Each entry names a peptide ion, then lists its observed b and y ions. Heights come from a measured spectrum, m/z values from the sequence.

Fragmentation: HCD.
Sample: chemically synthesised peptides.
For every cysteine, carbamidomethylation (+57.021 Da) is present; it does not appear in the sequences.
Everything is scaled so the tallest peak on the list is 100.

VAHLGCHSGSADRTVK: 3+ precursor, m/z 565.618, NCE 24
147.113	5	y1
171.113	5	b2
308.172	49	b3
388.187	12	b7 2+
421.256	11	b4
431.703	9	b8 2+
637.799	100	y12 2+
638.308	40	b6
694.341	88	y13 2+
762.870	48	y14 2+
774.870	25	b15 2+
775.367	9	b7
833.448	19	y8
920.480	10	y9

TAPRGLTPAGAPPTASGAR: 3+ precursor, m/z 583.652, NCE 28
173.092	2	b2
175.119	1	y1
303.178	1	y3
330.177	8	y7 2+
349.203	1	b7 2+
378.704	100	y8 2+
390.210	2	y4
397.730	1	b8 2+
414.222	1	y9 2+
426.246	3	b4
433.248	2	b9 2+
461.247	2	y5
461.759	9	b10 2+
497.277	6	b11 2+
526.778	2	y12 2+
545.804	1	b12 2+
562.294	3	y6
577.302	6	y13 2+
596.352	2	b6
659.347	24	y7
680.373	1	b15 2+
697.399	9	b7
756.400	41	y8
788.931	3	y17 2+
827.437	1	y9
865.489	3	b9
884.458	6	y10
922.510	9	b10
955.496	1	y11
993.548	42	b11

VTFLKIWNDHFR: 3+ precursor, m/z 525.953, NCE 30
175.119	7	y1
201.123	33	b2
230.127	7	y3 2+
322.187	12	y2
344.662	2	y5 2+
348.192	2	b3
437.701	5	y6 2+
459.246	45	y3
494.243	13	y7 2+
558.291	57	y8 2+
574.273	11	y4
614.833	51	y9 2+
688.367	100	y10 2+
738.891	94	y11 2+
874.395	71	y6
987.480	51	y7
1115.574	16	y8
1228.659	2	y9

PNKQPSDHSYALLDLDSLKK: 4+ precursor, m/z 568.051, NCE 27
147.113	15	y1
212.103	9	b2
238.166	7	y4 2+
275.208	4	y2
295.679	4	y5 2+
340.198	5	b3
352.221	31	y6 2+
409.191	9	b11 3+
409.735	14	y7 2+
446.886	6	b12 3+
452.717	8	b8 2+
466.277	14	y8 2+
468.257	8	b4
475.324	20	y4
496.233	3	b9 2+
501.612	5	y13 3+
522.923	14	b14 3+
568.965	24	y15 3+
577.765	6	b10 2+
590.351	41	y5
601.316	16	y16 3+
613.283	70	b11 2+
652.341	11	b6
669.826	100	b12 2+
683.385	10	y12 2+
686.700	30	y18 3+
703.435	20	y6
708.364	9	b19 3+
724.715	11	y19 3+
726.367	15	b13 2+
751.914	10	y13 2+
783.881	69	b14 2+
818.462	52	y7
901.470	7	y16 2+
931.546	13	y8
1044.630	4	y9

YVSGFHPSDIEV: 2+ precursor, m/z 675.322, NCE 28
118.086	26	y1
247.129	11	y2
263.139	40	b2
350.171	8	b3
495.719	10	b9 2+
659.325	16	y6
691.320	16	b6
990.432	32	b9
1087.505	100	y10
1103.516	53	b10
1232.558	38	b11

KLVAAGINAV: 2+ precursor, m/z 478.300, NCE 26
118.086	35	y1
189.123	38	y2
242.186	4	b2
270.679	1	b6 2+
303.166	13	y3
327.221	8	b7 2+
341.255	24	b3
384.242	23	b8 2+
412.292	14	b4
416.250	1	y4
419.761	31	b9 2+
473.272	3	y5
483.329	31	b5
540.350	43	b6
544.309	3	y6
615.346	5	y7
653.434	59	b7
714.414	1	y8
767.477	100	b8
838.515	57	b9

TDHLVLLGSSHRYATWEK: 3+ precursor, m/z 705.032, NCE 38
147.113	41	y1
217.082	3	b2
276.155	15	y2
354.141	100	b3
462.235	9	y3
467.225	39	b4
563.282	7	y4
566.293	22	b5
632.807	2	y10 2+
661.318	18	y11 2+
679.377	10	b6
717.860	10	y12 2+
774.402	22	y13 2+
823.936	19	y14 2+
826.431	3	b15 2+
880.478	9	y15 2+
953.484	4	y7
1090.543	3	y8
1264.607	3	y10
1321.628	18	y11
1434.712	10	y12

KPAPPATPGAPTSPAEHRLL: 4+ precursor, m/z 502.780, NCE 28
132.102	1	y1
226.155	1	b2
246.152	2	b5 2+
269.677	2	y4 2+
281.671	2	b6 2+
297.192	2	b3
332.195	8	b7 2+
374.208	13	y10 3+
394.245	8	b4
397.888	1	y11 3+
401.287	2	y3
409.232	3	b9 2+
418.243	11	y7 2+
444.751	3	b10 2+
449.246	100	y13 3+
461.759	7	y8 2+
482.928	5	y14 3+
512.283	2	y9 2+
538.346	6	y4
560.809	48	y10 2+
562.335	35	b6
596.328	8	y11 2+
624.838	23	y12 2+
663.382	39	b7
667.389	3	y5
673.365	65	y13 2+
723.889	2	y14 2+
738.426	3	y6
817.457	2	b9
835.478	9	y7
888.494	2	b10
922.510	2	y8
1023.558	2	y9
1120.611	3	y10

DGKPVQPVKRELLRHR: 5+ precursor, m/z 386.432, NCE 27
173.056	1	b2
175.119	10	y1
249.140	1	b5 2+
301.151	2	b3
312.178	1	y2
313.169	1	b6 2+
327.202	1	y7 3+
347.727	3	y5 2+
369.900	1	y8 3+
398.203	1	b4
402.923	2	y9 3+
412.248	1	y6 2+
435.274	100	y10 3+
477.960	5	y11 3+
497.272	11	b5
510.983	4	y12 3+
543.334	12	y13 3+
554.346	1	y8 2+
652.407	2	y10 2+

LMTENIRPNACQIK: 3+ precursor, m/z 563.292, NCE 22
147.113	1	y1
245.132	13	b2
260.197	1	y2
346.180	1	b3
415.713	1	y7 2+
429.729	1	b7 2+
475.222	1	b4
493.764	3	y8 2+
535.277	1	b9 2+
548.286	1	y4
550.306	2	y9 2+
607.327	7	y10 2+
671.848	9	y11 2+
702.349	1	b6
714.840	1	b12 2+
722.372	100	y12 2+
733.366	1	y6
771.382	1	b13 2+
787.893	16	y13 2+
830.419	1	y7

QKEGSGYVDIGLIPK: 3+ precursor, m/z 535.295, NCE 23
147.113	3	y1
244.166	54	y2
257.161	1	b2
320.723	7	y6 2+
357.250	9	y3
375.674	18	b7 2+
378.237	3	y7 2+
425.209	18	b8 2+
427.771	15	y8 2+
470.334	6	y4
482.722	26	b9 2+
509.303	1	y9 2+
527.355	75	y5
530.257	4	b5
539.264	6	b10 2+
567.775	4	b11 2+
587.278	3	b6
624.317	8	b12 2+
640.439	32	y6
680.859	5	b13 2+
738.409	2	y14 2+
750.342	32	b7
755.466	100	y7
849.410	5	b8
854.535	22	y8
964.437	15	b9
1134.543	1	b11
1247.627	2	b12

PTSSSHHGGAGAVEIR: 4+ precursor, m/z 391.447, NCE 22
144.605	1	y2 2+
175.119	6	y1
199.108	2	b2
209.126	1	y3 2+
258.661	12	y4 2+
283.460	1	b9 3+
286.140	1	b3
288.203	24	y2
294.179	1	y5 2+
307.139	1	b10 3+
326.146	4	b11 3+
349.825	2	b12 3+
367.664	1	b7 2+
396.175	1	b8 2+
417.246	67	y3
424.686	3	b9 2+
460.204	6	b5
460.204	6	b10 2+
488.715	57	b11 2+
516.314	16	y4
524.234	100	b12 2+
573.768	6	b13 2+
587.351	1	y5
597.263	1	b6
638.289	1	b14 2+
644.373	1	y6
734.322	1	b7
976.423	1	b11
1047.460	1	b12

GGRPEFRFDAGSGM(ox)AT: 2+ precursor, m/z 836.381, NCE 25
191.103	2	y2
271.151	48	b3
497.247	30	b5
531.759	100	b9 2+
539.213	3	y6
567.278	6	b10 2+
610.250	28	y7
639.305	5	b12 2+
667.815	3	b13 2+
741.333	8	b14 2+
776.852	23	b15 2+
779.359	3	y14 2+
800.416	7	b7
1062.512	23	b9
1175.515	12	y11
1401.610	19	y13